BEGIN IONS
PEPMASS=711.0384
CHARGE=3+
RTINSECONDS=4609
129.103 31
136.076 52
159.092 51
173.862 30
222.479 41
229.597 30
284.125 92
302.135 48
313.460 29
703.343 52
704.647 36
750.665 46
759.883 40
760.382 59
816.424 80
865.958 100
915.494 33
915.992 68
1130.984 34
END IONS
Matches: {"DSVVVLLC(cam)RQPC(cam)AAQSSLK": "fairly high"}
Chemical formula: C89H155N27O29S2 | Theoretical neutral mass: 2130.0925 Da | From protein: DNA helicase (LOC113503603, A0A7E5WL95) | Position in protein: 181-199 | Measured neutral mass: 2130.093 Da | Stretches of unproven order: D1-V3, C8-K19
Fragment ions: 129.103 [y1-H2O+]; 284.125 [b3-H2O+]; 302.135 [b3+]; 703.343 [y12++]; 759.883 [y13++]; 760.382 [y13++ M+1]; 816.424 [y14++]; 865.958 [y15++]; 915.494 [y16++]; 915.992 [y16++ M+1]

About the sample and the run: The sample was prepared from Trichoplusia ni. Human UBR4/KCMF1/CALM1 E4 ubiquitin ligase complexes (wild type and deletions of the KCMF1 ZZ-DZB domain, the UBR4 BS2 domain or the UBR4 UBL domain) were purified from insect cells. LC-MS identified insect proteins that copurify with the complexes, looking for proteins lost on domain deletion. Digests with three proteases were used to map the native N-termini of the copurified proteins. Each run is a combined search result covering several complex variants. The sample: strain: High Five cells; material: purified recombinant human UBR4/KCMF1/CALM1 complex with copurified insect proteins; extract: HisTrap affinity and size-exclusion purification. The proteins were cleaved with Asp-N. MS instrument: Orbitrap Exploris 480 | fragmentation: HCD.